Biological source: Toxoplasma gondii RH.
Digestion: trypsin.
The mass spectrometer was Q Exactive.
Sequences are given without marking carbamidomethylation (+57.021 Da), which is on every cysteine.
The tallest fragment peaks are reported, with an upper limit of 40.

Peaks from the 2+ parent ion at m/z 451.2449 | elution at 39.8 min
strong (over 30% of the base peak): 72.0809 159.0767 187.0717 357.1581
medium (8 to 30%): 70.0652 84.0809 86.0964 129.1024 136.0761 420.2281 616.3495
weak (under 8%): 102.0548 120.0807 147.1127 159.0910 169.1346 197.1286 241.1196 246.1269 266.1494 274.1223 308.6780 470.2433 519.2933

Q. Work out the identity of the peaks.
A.
y1 +K	147.1127
y3 +CI	420.2281
y4 +V	519.2933
y5 +P	616.3495
y5²⁺	308.6780
b2 +DA	187.0717
y1-H2O	129.1024
a2	159.0767
VP-CO internal	169.1346
VP internal	197.1286
CI-CO internal	246.1269
CI internal	274.1223
PVC internal	357.1581
PVCI internal	470.2433
immonium P	70.0652
immonium V	72.0809
immonium K-NH3	84.0809
immonium L/I	86.0964

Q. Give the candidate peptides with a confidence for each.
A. {"DAVPVCIK": 0.99}